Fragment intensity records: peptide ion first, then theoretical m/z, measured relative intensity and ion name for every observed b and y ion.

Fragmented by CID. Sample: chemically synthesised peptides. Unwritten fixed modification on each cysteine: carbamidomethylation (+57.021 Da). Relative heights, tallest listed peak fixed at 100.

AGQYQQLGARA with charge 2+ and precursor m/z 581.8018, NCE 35
• 537.28[100] b10(2+)
• 374.21[86] y4
• 743.42[52] y7
• 615.36[49] y6
• 906.48[44] y8
• 487.30[43] y5
• 789.39[36] b7
• 517.77[23] y9(2+)
• 420.19[19] b4
• 246.16[17] y2
• 257.12[16] b3
• 548.25[16] b5
• 676.30[16] b6
• 917.45[16] b9
• 317.19[15] y3
• 546.28[11] y10(2+)
• 846.41[10] b8
• 453.74[2] y8(2+)

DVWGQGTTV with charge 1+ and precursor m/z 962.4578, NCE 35
• 748.36[100] y7
• 845.38[93] b8
• 744.33[64] b7
• 562.28[46] y6
• 586.26[28] b5
• 643.28[20] b6
• 401.18[11] b3
• 505.26[9] y5
• 458.20[7] b4
• 847.43[1] y8

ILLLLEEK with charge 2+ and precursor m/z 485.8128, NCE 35
• 744.45[100] y6
• 227.18[48] b2
• 631.37[36] y5
• 518.28[21] y4
• 340.26[16] b3
• 857.53[10] y7
• 453.34[9] b4
• 405.20[8] y3
• 566.43[6] b5
• 372.73[4] y6(2+)
• 276.16[3] y2
• 695.47[3] b6
• 824.51[2] b7
• 429.27[1] y7(2+)

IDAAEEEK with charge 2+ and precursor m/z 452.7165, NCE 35
• 676.31[100] y6
• 229.12[36] b2
• 791.34[30] y7
• 534.24[19] y4
• 605.28[16] y5
• 405.20[9] y3
• 300.16[8] b3
• 276.16[5] y2
• 371.19[5] b4
• 500.24[4] b5
• 629.28[4] b6
• 338.66[3] y6(2+)
• 396.17[2] y7(2+)
• 758.32[2] b7

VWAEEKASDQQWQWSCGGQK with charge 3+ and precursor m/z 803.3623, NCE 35
• 793.87[100] b13(2+)
• 1061.97[99] y18(2+)
• 822.36[44] y7
• 636.28[35] y6
• 886.90[23] b14(2+)
• 950.41[21] y8
• 729.84[20] b12(2+)
• 1026.45[19] y17(2+)
• 1131.49[19] b19(2+)
• 1136.49[16] y9
• 286.15[14] b2
• 901.44[13] b8
• 696.81[12] y11(2+)
• 615.28[11] b5
• 549.24[10] y5
• 743.37[10] b6
• 930.42[10] b15(2+)
• 568.75[9] y9(2+)
• 754.32[9] y12(2+)
• 1272.59[9] b11
• 632.78[8] y10(2+)
• 1038.95[8] b17(2+)
• 411.68[7] y7(2+)
• 833.36[7] y14(2+)
• 897.40[7] y15(2+)
• 961.93[7] y16(2+)
• 1067.46[7] b18(2+)
• 1155.01[7] y19(2+)
• 1458.66[7] b12
• 372.19[6] b6(2+)
• 572.77[6] b10(2+)
• 1016.47[6] b9
• 1144.53[6] b10
• 357.19[5] b3
• 389.21[5] y4
• 332.19[4] y3
• 486.23[4] b4
• 1264.55[4] y10
• 451.22[3] b8(2+)
• 475.71[3] y8(2+)
• 814.41[3] b7
• 407.71[2] b7(2+)
• 508.74[2] b9(2+)
• 1392.61[2] y11
• 1586.72[2] b13
• 318.64[1] y6(2+)

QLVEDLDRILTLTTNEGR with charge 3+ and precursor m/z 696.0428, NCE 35
• 922.99[100] y16(2+)
• 677.32[88] y6
• 891.45[57] y8
• 873.46[55] y15(2+)
• 576.27[52] y5
• 790.41[32] y7
• 475.23[26] y4
• 808.93[26] y14(2+)
• 648.86[25] b11(2+)
• 541.80[24] b9(2+)
• 637.36[24] y11(2+)
• 598.34[21] b10(2+)
• 751.42[20] y13(2+)
• 1004.54[11] y9
• 755.93[10] b13(2+)
• 232.14[7] y2
• 446.23[7] y8(2+)
• 341.22[6] b3
• 361.18[6] y3
• 485.25[6] b8(2+)
• 502.77[6] y9(2+)
• 979.53[6] y17(2+)
• 1082.58[6] b9
• 470.26[5] b4
• 559.31[5] y10(2+)
• 585.29[5] b5
• 705.40[5] b12(2+)
• 813.40[5] b7
• 956.50[5] b17(2+)
• 969.50[5] b8
• 242.15[4] b2
• 339.16[4] y6(2+)
• 395.71[4] y7(2+)
• 806.45[4] b14(2+)
• 1117.62[4] y10
• 1195.67[4] b10
• 288.64[2] y5(2+)
• 863.47[2] b15(2+)
• 927.99[2] b16(2+)
• 1296.72[1] b11

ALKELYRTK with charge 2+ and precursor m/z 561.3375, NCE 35
• 469.28[100] y7(2+)
• 809.45[88] y6
• 680.41[58] y5
• 442.27[32] b4
• 567.32[22] y4
• 525.82[20] y8(2+)
• 937.55[16] y7
• 405.23[15] y6(2+)
• 404.26[12] y3
• 555.35[11] b5
• 975.56[11] b8
• 874.51[10] b7
• 248.16[7] y2
• 313.22[6] b3
• 488.28[6] b8(2+)
• 718.41[6] b6
• 437.76[4] b7(2+)
• 185.13[2] b2

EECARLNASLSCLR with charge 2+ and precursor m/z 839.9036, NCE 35
• 775.38[100] y13(2+)
• 710.86[91] y12(2+)
• 1033.55[33] y9
• 920.46[24] y8
• 735.38[18] y6
• 806.42[15] y7
• 1504.69[13] b13
• 1144.54[11] b10
• 630.85[10] y11(2+)
• 535.27[9] y4
• 646.26[9] b5
• 648.35[8] y5
• 873.39[8] b7
• 752.85[6] b13(2+)
• 944.43[6] b8
• 1231.57[6] b11
• 448.23[5] y3
• 595.33[5] y10(2+)
• 696.31[5] b12(2+)
• 1031.46[5] b9
• 1391.60[5] b12
• 759.35[4] b6
• 517.28[3] y9(2+)
• 490.16[1] b4
• 516.23[1] b9(2+)

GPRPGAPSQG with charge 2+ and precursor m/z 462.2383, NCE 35
• 424.72[100] b9(2+)
• 536.29[81] b6
• 388.18[63] y4
• 311.18[13] b3
• 613.29[13] y7
• 720.38[11] b8
• 204.10[6] y2
• 317.18[4] b7(2+)
• 291.13[2] y3
• 385.20[2] y8(2+)
• 633.35[2] b7

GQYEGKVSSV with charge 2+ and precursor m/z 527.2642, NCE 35
• 868.44[100] y8
• 705.38[49] y7
• 576.34[47] y6
• 186.09[31] b2
• 478.19[29] b4
• 434.72[24] y8(2+)
• 762.38[24] b7
• 849.41[24] b8
• 349.15[22] b3
• 205.12[13] y2
• 936.44[13] b9
• 468.72[12] b9(2+)
• 663.31[10] b6
• 292.15[9] y3
• 391.22[6] y4
• 519.31[6] y5
• 332.16[2] b6(2+)
• 425.21[2] b8(2+)
• 535.21[2] b5
• 498.75[1] y9(2+)